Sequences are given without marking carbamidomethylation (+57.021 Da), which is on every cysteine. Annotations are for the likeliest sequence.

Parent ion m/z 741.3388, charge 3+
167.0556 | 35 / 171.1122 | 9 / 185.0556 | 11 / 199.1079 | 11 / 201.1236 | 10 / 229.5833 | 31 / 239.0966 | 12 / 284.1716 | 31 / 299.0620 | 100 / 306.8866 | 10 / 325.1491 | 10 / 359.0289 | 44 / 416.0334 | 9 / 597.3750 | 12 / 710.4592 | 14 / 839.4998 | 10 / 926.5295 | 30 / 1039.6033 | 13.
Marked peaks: y2 +HK at 284.1716, y5 +TLV at 597.3750, y6 +L at 710.4592, y7 +E at 839.4998, y8 +S at 926.5295, y9 +L at 1039.6033
Peptide: DDPTCFDNSMLSELTLVHK
Probability: 90%
Formula: C94H148N24O34S2
Monoisotopic mass: 2221.0031 Da
Error: -3.8 ppm
Matched intensity: 27%
Protein: adenosine deaminase (adah-1, H2KYI5)
Observed mass: 2220.995 Da
Residues whose order the peaks leave open: D1-M10, T15-V17, H18-K19

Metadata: Taxonomy: Caenorhabditis elegans. Experimental condition: material: whole animals, neuronal proteins labelled by TurboID; genotype: pkc-1(nj3) loss of function; pan-neuronal TurboID; time: young adult; extract: streptavidin-enriched proteins, total peptides. Protease: trypsin. MS instrument: Q Exactive HF | fragmentation: HCD.